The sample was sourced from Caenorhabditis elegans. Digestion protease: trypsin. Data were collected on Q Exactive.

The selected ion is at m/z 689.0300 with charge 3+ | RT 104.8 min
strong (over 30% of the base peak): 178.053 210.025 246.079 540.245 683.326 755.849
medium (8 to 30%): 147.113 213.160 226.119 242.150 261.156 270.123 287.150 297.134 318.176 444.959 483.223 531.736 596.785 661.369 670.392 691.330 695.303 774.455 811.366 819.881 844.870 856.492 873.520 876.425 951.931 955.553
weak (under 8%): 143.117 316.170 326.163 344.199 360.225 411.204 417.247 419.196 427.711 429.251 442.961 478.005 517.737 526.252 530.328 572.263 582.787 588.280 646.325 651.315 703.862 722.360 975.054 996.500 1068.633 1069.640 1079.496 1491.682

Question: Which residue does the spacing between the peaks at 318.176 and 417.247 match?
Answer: The gap is 99.071, which matches valine (V), residue mass 99.068.

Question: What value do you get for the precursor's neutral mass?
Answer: (m/z − 1.00728) × 3 = 2064.068 Da.

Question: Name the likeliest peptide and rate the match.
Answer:
1. ELRDHADQNIVIMLVGNK, probability 0.99

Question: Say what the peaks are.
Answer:
147.113 y1
261.156 y2
318.176 y3
326.163 b5++
344.199 internal-VIM
417.247 y4
419.196 b7++
483.223 b8++
530.328 y5
531.736 b9-NH3++
540.245 b9++
588.280 b10-NH3++
596.785 b10++
646.325 b11++
651.315 b5
661.369 y6
722.360 b6
774.455 y7
856.492 y8-NH3
873.520 y8
1079.496 b9

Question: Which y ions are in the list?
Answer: y1, y2, y3, y4, y5, y6, y7 and y8.